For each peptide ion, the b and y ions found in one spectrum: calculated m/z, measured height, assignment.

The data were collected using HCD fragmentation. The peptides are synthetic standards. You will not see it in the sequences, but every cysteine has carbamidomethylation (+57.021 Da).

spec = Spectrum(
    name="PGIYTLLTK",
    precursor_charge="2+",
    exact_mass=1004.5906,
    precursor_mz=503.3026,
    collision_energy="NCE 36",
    peaks=[(147.1128,35,"y(1)"),(155.0815,100,"b(2)"),(248.1605,46,"y(2)"),(268.1656,29,"b(3)"),(361.2445,30,"y(3)"),(431.2289,9,"b(4)"),(474.3286,12,"y(4)"),(532.2766,10,"b(5)"),(575.3763,21,"y(5)"),(645.3607,7,"b(6)"),(738.4396,33,"y(6)"),(851.5237,12,"y(7)"),(908.5452,43,"y(8)")]
)

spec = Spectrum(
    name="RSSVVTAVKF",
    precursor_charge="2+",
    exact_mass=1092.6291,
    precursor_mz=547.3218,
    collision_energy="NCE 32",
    peaks=[(166.0863,10,"y(1)"),(294.1812,37,"y(2)"),(315.6821,4,"b(6)²⁺"),(351.2007,1,"b(7)²⁺"),(393.2496,3,"y(3)"),(430.2408,3,"b(4)"),(529.3093,11,"b(5)"),(630.3569,15,"b(6)"),(701.3940,65,"b(7)"),(800.4625,100,"b(8)"),(928.5574,3,"b(9)")]
)

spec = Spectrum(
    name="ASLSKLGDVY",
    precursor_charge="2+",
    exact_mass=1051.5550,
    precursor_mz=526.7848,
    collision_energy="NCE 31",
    peaks=[(159.0764,28,"b(2)"),(182.0812,100,"y(1)"),(272.1605,3,"b(3)"),(281.1496,9,"y(2)"),(359.1925,6,"b(4)"),(386.7136,5,"b(8)²⁺"),(447.7502,7,"y(8)²⁺"),(487.2875,4,"b(5)"),(657.3930,4,"b(7)"),(694.3770,15,"y(6)"),(772.4199,35,"b(8)"),(781.4091,60,"y(7)"),(871.4883,20,"b(9)"),(894.4931,26,"y(8)"),(981.5251,7,"y(9)")]
)

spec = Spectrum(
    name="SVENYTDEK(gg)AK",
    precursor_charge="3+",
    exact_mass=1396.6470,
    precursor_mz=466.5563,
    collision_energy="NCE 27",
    peaks=[(147.1128,10,"y(1)"),(187.1077,47,"b(2)"),(218.1499,19,"y(2)"),(316.1503,6,"b(3)"),(352.6823,3,"y(5)²⁺"),(403.2061,5,"y(6)²⁺"),(430.1932,16,"b(4)"),(460.2878,31,"y(3)"),(484.7378,10,"y(7)²⁺"),(541.7593,4,"y(8)²⁺"),(589.3304,32,"y(4)"),(593.2566,22,"b(5)"),(606.2806,11,"y(9)²⁺"),(655.8148,1,"y(10)²⁺"),(704.3574,100,"y(5)"),(805.4050,59,"y(6)"),(809.3312,1,"b(7)"),(968.4683,25,"y(7)"),(1082.5112,2,"y(8)")]
)

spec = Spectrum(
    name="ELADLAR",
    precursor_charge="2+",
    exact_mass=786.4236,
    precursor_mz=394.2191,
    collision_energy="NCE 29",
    peaks=[(175.1190,17,"y(1)"),(243.1339,6,"b(2)"),(246.1561,30,"y(2)"),(273.1557,3,"y(5)²⁺"),(359.2401,68,"y(3)"),(474.2671,66,"y(4)"),(545.3042,100,"y(5)"),(658.3882,4,"y(6)")]
)

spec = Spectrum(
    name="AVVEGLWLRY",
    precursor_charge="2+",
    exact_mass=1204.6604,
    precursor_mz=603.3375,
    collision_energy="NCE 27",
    peaks=[(171.1128,53,"b(2)"),(182.0812,2,"y(1)"),(270.1812,22,"b(3)"),(338.1823,13,"y(2)"),(399.2238,10,"b(4)"),(451.2664,16,"y(3)"),(456.2453,5,"b(5)"),(468.7505,2,"y(7)²⁺"),(512.8005,2,"b(9)²⁺"),(518.2847,17,"y(8)²⁺"),(569.3293,5,"b(6)"),(637.3456,46,"y(4)"),(750.4297,13,"y(5)"),(755.4086,7,"b(7)"),(807.4512,100,"y(6)"),(868.4927,1,"b(8)"),(936.4938,93,"y(7)"),(1024.5939,3,"b(9)"),(1035.5621,80,"y(8)"),(1134.6306,1,"y(9)")]
)

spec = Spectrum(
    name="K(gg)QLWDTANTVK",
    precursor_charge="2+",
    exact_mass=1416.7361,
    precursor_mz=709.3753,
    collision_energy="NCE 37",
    peaks=[(147.1128,100,"y(1)"),(246.1812,30,"y(2)"),(371.2037,39,"b(2)"),(461.2718,24,"y(4)"),(484.2878,44,"b(3)"),(532.3090,26,"y(5)"),(633.3566,59,"y(6)"),(748.3835,57,"y(7)"),(934.4629,77,"y(8)"),(1047.5470,55,"y(9)"),(1175.6055,20,"y(10)")]
)